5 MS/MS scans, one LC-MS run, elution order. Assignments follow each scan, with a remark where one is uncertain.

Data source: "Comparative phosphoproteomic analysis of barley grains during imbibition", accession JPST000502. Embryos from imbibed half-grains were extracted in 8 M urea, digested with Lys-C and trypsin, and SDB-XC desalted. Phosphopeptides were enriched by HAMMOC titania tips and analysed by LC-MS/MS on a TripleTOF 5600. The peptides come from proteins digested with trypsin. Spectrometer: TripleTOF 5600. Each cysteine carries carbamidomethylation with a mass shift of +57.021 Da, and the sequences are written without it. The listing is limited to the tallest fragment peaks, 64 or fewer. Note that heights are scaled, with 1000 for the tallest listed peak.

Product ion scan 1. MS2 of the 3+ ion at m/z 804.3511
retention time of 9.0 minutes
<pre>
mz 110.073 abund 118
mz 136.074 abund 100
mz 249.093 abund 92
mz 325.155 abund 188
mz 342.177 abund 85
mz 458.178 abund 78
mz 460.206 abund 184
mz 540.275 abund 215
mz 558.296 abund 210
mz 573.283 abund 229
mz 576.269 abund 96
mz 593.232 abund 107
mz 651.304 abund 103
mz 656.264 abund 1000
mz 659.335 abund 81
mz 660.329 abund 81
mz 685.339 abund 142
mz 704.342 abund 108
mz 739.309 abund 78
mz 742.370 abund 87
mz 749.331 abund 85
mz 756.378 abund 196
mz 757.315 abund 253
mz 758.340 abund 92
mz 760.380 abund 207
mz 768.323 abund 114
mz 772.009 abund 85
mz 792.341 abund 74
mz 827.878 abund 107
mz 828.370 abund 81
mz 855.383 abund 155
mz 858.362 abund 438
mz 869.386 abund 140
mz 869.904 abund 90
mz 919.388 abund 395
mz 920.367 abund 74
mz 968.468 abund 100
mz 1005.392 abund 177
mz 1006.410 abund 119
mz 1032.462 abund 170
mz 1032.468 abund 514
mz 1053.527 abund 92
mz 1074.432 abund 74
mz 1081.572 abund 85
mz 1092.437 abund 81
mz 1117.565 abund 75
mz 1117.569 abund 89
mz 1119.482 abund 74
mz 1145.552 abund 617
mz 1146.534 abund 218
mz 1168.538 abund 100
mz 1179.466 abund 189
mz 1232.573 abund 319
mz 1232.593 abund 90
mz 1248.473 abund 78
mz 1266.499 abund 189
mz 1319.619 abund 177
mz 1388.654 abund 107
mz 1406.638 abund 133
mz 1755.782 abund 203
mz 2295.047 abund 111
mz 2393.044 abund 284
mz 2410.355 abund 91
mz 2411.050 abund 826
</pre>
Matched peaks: 656.264 y_6, 757.315 y_7 +T, 858.362 y_8 +T, 1005.392 y_9 +M(ox), 1092.437 y_10 +S, 1179.466 y_11 +S, 1266.499 y_12 +S, 919.388 b_7, 1032.468 b_8 +L, 1145.552 b_9 +L, 573.283 b_9 2+, 1232.573 b_10 +S, 1319.619 b_11 +S, 1406.638 b_12 +S, 827.878 b_14 2+ +M(ox)T, 1755.782 b_15 +T, 558.296 y_6-H3PO4, 659.335 y_7-H3PO4, 739.309 y_7-H2O, 760.380 y_8-H3PO4, 1074.432 y_10-H2O, 1168.538 y_12-H3PO4, 1248.473 y_12-H2O, 855.383 b_7-CH4SO, 968.468 b_8-CH4SO, 651.304 b_11-H2O 2+, 1388.654 b_12-H2O, 869.386 b_15-H2O 2+, 249.093 a_2, 1117.565 a_9, 2411.050 precursor
Top candidate: M(ox)EEERVELLSSSM(ox)TTPTS(ph)SGK
Chance of being right: 0.40
Competing matches: M(ox)EEERVELLSSSM(ox)TTPTSS(ph)GK 0.40; M(ox)EEERVELLSSSM(ox)TTPT(ph)SSGK 0.10
These differ only in where the modification sits.

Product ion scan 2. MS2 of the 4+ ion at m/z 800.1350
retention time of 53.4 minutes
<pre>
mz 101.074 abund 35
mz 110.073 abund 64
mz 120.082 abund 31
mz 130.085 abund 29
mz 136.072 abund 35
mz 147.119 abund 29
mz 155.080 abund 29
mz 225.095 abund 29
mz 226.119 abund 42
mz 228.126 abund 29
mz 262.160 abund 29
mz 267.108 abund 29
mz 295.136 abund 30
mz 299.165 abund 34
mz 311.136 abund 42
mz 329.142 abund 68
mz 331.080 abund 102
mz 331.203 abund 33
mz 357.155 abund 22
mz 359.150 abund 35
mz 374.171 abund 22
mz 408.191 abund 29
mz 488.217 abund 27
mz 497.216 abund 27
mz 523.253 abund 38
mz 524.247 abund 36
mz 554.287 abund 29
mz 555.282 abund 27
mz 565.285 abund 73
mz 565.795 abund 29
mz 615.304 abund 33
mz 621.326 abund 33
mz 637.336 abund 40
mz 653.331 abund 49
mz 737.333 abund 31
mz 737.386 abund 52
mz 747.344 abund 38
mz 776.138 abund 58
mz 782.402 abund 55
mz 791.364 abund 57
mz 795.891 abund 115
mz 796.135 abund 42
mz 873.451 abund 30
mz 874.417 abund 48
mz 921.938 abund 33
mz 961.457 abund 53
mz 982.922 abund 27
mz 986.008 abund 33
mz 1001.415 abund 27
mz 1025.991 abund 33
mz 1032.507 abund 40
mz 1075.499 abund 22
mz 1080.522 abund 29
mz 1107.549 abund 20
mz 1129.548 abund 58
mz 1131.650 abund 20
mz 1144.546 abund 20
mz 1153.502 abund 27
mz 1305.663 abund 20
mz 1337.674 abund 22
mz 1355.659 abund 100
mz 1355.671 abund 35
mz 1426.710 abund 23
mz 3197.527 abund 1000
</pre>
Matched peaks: 523.253 y_4, 737.386 y_6 +TL, 961.457 y_8 +SH, 1032.507 y_9 +A, 1129.548 y_10 +P, 565.285 y_10 2+, 1355.659 y_12 +PE, 1426.710 y_13 +A, 329.142 b_3 +EAQ, 737.333 b_12 2+, 921.938 b_16 2+, 130.085 y_1-NH3, 359.150 y_3-NH3, 1337.674 y_12-H2O, 311.136 b_3-H2O, 497.216 b_4-H2O, 986.008 b_18-H3PO4 2+, 1025.991 b_18-H2O 2+, 795.891 precursor-NH3 4+, 3197.527 precursor, 110.073 imm(H), 120.082 imm(F), 796.135 precursor-NH3 4+ isotope
Top candidate: EAQWAT(ph)AQRTLHGLQAPEPASHTLFNDK
Chance of being right: 0.50
Competing matches: EAQWATAQRT(ph)LHGLQAPEPASHTLFNDK 0.40
These differ only in where the modification sits.

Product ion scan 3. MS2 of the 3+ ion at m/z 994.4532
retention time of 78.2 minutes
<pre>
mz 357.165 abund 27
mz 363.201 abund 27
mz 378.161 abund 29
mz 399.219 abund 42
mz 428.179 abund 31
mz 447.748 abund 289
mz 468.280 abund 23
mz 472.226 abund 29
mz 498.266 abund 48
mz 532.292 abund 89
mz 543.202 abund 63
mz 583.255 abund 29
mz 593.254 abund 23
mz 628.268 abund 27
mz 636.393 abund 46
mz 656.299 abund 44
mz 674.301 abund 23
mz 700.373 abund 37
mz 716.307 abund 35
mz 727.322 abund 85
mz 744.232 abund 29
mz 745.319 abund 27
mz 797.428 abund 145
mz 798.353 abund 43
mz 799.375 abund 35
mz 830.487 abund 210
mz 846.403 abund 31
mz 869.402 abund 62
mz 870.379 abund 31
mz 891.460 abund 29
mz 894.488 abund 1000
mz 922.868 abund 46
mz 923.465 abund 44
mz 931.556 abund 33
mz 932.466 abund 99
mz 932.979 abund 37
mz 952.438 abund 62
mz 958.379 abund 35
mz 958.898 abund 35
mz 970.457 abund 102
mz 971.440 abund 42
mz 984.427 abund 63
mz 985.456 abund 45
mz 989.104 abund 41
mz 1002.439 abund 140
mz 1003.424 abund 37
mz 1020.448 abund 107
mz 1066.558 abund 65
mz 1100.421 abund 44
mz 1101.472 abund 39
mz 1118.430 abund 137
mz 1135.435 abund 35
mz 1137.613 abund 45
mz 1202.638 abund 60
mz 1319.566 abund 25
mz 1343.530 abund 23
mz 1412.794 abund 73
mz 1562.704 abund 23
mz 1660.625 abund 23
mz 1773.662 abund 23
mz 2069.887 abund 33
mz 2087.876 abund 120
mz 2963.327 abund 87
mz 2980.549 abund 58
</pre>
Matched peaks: 532.292 y_4, 700.373 y_6 +PA, 797.428 y_7 +P, 399.219 y_7 2+, 894.488 y_8 +P, 447.748 y_8 2+, 498.266 y_9 2+ +T, 1066.558 y_10 +A, 1137.613 y_11 +A, 932.466 y_19 2+, 1118.430 b_10, 1343.530 b_13 +PGA, 1660.625 b_16 +SDD, 2087.876 b_21, 830.487 y_8-CH4SO, 923.465 y_19-H2O 2+, 1020.448 b_10-H3PO4, 1100.421 b_10-H2O, 2069.887 b_21-H2O, 363.201 internal PPPA, 428.179 internal PGASD, 472.226 internal CTLP, 543.202 internal PGASDD
Top candidate: S(ph)SSLAAM(ox)CTLPGASDDLAAATPPPAPLM(ox)R
Chance of being right: 0.45
Competing matches: SSS(ph)LAAM(ox)CTLPGASDDLAAATPPPAPLM(ox)R 0.20; SS(ph)SLAAM(ox)CTLPGASDDLAAATPPPAPLM(ox)R 0.15; SSSLAAM(ox)CT(ph)LPGASDDLAAATPPPAPLM(ox)R 0.10
These differ only in where the modification sits.

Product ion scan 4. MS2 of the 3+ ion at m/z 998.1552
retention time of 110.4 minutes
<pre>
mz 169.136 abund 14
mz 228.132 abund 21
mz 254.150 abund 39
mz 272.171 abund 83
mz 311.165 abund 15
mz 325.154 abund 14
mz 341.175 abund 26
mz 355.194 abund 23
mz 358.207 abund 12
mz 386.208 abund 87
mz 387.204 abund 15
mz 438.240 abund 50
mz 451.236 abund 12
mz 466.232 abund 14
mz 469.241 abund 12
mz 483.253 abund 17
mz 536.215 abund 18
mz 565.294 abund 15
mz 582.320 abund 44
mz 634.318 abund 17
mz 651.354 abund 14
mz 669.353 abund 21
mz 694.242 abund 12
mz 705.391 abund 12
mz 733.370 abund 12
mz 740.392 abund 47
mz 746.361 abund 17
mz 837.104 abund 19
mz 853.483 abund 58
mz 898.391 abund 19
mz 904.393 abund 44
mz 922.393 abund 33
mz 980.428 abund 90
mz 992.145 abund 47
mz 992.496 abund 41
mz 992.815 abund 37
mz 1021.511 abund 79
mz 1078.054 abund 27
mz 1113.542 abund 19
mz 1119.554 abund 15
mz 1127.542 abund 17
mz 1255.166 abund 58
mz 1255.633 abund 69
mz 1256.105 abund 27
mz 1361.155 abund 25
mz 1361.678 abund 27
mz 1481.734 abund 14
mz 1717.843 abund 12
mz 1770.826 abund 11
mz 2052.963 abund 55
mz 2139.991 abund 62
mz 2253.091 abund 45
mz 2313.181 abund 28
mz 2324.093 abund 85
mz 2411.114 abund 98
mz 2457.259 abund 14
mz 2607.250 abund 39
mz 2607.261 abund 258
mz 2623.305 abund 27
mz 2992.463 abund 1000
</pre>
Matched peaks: 272.171 y_2 +PR, 536.215 y_4 +PS(ph), 325.154 y_5 2+ +I, 746.361 y_6 +P, 2052.963 y_18, 2139.991 y_19 +S, 2253.091 y_20 +L, 2324.093 y_21 +A, 2411.114 y_22 +S, 2607.261 y_24 +PV, 386.208 b_4, 483.253 b_5 +P, 582.320 b_6 +V, 669.353 b_7 +S, 740.392 b_8 +A, 853.483 b_9 +L, 2457.259 b_24, 1361.155 b_26 2+ +PS(ph), 438.240 y_4-H3PO4, 1481.734 y_13-H3PO4, 1021.511 y_19-H3PO4 2+, 1078.054 y_20-H3PO4 2+, 2313.181 y_22-H3PO4, 1255.166 y_24-H3PO4 2+, 254.150 b_3-H2O, 466.232 b_5-NH3, 565.294 b_6-NH3, 651.354 b_7-H2O, 2623.305 b_26-H3PO4, 358.207 a_4, 992.145 precursor-H2O 3+, 992.496 precursor-NH3 3+, 2992.463 precursor, 228.132 internal LN, 355.194 internal PVSA
Top candidate: ASLNPVSALSGSLTDNNSTNFRPIPS(ph)PR
Chance of being right: 0.90
Precursor error: -0.5 ppm | Backbone bonds with an ion: 11 of 27

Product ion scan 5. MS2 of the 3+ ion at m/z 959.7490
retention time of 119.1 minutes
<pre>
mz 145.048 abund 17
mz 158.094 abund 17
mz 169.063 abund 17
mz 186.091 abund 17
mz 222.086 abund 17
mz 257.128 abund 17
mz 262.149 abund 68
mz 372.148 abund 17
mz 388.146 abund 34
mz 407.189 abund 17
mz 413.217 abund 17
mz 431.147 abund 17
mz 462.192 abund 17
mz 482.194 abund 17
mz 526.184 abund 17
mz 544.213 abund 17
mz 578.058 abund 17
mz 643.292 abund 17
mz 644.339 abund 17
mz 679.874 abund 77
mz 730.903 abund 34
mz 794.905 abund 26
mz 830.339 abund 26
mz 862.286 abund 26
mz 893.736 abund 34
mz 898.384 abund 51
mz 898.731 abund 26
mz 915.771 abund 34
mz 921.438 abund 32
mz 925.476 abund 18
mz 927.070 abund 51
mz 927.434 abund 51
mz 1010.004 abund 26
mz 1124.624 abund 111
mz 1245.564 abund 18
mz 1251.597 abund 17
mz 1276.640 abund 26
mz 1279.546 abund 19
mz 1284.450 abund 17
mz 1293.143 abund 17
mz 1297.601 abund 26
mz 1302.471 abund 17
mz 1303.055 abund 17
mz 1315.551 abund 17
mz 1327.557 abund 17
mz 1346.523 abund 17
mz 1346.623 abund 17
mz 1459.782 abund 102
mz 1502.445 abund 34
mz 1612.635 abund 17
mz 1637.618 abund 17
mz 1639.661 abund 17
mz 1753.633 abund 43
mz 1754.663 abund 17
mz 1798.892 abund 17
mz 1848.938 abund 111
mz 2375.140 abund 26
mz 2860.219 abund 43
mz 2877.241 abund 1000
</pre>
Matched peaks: 262.149 y_2 +SR, 644.339 y_6, 1124.624 y_10, 679.874 y_12 2+ +PH, 1459.782 y_13 +T, 794.905 y_14 2+ +E, 1848.938 y_16 +PY, 1245.564 y_21 2+, 1303.055 y_22 2+ +D, 186.091 b_2 +NA, 388.146 b_4 +SD, 1753.633 b_15, 1010.004 y_18-H3PO4 2+, 1297.601 y_23-H3PO4 2+, 169.063 b_2-NH3, 158.094 a_2, 2877.241 precursor
Top candidate: NASDDEETS(ph)PYETPHPNIRPVGESR
Chance of being right: 0.75
Competing matches: NASDDEET(ph)SPYETPHPNIRPVGESR 0.15
These differ only in where the modification sits.